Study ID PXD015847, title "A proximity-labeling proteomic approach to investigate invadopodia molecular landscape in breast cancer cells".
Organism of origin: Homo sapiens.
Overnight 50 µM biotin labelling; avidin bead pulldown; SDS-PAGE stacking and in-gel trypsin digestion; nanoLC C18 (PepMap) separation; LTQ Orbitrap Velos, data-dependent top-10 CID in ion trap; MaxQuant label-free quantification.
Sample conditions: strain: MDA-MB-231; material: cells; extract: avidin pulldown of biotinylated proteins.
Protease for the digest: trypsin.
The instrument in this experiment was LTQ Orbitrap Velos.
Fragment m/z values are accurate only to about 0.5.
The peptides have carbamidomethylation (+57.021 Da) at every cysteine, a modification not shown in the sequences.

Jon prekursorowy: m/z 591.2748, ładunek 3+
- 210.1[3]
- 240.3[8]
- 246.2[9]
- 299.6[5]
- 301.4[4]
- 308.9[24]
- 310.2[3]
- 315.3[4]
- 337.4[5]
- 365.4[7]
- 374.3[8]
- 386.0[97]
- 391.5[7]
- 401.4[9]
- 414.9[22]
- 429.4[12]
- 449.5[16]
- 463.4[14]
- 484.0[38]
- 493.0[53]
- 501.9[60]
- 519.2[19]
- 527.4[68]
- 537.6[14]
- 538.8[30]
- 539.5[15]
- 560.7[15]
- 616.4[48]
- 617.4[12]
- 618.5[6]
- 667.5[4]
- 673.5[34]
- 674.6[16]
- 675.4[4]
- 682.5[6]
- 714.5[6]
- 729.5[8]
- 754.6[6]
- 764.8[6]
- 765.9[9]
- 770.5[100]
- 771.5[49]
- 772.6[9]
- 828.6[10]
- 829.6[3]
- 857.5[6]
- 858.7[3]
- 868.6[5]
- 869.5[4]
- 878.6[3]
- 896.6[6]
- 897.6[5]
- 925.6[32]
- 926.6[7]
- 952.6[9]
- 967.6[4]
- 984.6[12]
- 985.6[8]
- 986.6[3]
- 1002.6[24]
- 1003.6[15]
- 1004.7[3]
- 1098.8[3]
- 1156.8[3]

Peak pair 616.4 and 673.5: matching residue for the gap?
The observed gap, 57.1, agrees with the residue mass of glycine (G), 57.0.

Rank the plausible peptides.
DQGRGCDPGRGPTWGR
Confidence: 85%
Next best: another sequence or form [15%]

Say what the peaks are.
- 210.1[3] none
- 240.3[8] none
- 246.2[9] none
- 299.6[5] none
- 301.4[4] b3
- 308.9[24] y5(2+)
- 310.2[3] none
- 315.3[4] none
- 337.4[5] none
- 365.4[7] none
- 374.3[8] none
- 386.0[97] none
- 391.5[7] none
- 401.4[9] y3-NH3
- 414.9[22] none
- 429.4[12] a4
- 449.5[16] none
- 463.4[14] b9-H2O(2+)
- 484.0[38] none
- 493.0[53] none
- 501.9[60] none
- 519.2[19] y4
- 527.4[68] none
- 537.6[14] none
- 538.8[30] none
- 539.5[15] none
- 560.7[15] none
- 616.4[48] y5
- 617.4[12] y5 isotope
- 618.5[6] none
- 667.5[4] none
- 673.5[34] y6
- 674.6[16] y6 isotope
- 675.4[4] none
- 682.5[6] none
- 714.5[6] none
- 729.5[8] none
- 754.6[6] none
- 764.8[6] none
- 765.9[9] none
- 770.5[100] none
- 771.5[49] none
- 772.6[9] none
- 828.6[10] none
- 829.6[3] none
- 857.5[6] none
- 858.7[3] none
- 868.6[5] none
- 869.5[4] none
- 878.6[3] none
- 896.6[6] none
- 897.6[5] none
- 925.6[32] none
- 926.6[7] none
- 952.6[9] none
- 967.6[4] none
- 984.6[12] none
- 985.6[8] none
- 986.6[3] none
- 1002.6[24] none
- 1003.6[15] none
- 1004.7[3] none
- 1098.8[3] y10
- 1156.8[3] b11

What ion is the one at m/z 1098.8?
At m/z 1098.8: y10, corresponding to the last 10 residues (DPGRGPTWGR), charge 1+.